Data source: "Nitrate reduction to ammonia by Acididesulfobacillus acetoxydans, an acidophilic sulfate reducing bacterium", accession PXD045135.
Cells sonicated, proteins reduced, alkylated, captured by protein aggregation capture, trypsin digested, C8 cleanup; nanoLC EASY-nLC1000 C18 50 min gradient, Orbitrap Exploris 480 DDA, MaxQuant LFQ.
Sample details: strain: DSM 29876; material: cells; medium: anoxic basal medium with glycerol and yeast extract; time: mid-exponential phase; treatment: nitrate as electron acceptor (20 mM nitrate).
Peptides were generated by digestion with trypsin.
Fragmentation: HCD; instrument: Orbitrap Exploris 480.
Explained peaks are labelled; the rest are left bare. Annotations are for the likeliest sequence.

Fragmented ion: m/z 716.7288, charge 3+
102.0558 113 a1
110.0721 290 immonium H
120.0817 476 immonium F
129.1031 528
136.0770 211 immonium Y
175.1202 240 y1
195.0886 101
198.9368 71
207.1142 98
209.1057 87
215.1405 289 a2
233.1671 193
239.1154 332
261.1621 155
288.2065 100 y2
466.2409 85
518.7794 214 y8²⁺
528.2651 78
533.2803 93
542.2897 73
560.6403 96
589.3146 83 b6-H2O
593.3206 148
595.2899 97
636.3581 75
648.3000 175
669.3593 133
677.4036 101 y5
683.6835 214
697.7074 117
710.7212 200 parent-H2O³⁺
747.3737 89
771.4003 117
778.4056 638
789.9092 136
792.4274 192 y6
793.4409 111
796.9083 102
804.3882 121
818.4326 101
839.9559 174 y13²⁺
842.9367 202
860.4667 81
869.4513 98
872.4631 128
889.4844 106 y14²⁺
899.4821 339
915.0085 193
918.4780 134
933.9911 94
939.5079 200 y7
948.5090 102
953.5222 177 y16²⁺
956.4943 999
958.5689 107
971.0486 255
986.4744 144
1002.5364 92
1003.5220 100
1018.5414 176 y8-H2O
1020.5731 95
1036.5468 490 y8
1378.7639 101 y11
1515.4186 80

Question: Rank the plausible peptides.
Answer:
1. ELGAVHYLTKPFDLFELR (0.99)

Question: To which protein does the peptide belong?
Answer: Stage 0 sporulation protein A homolog (DEACI_0380, A0A8S0VVL3), residues 93 to 110.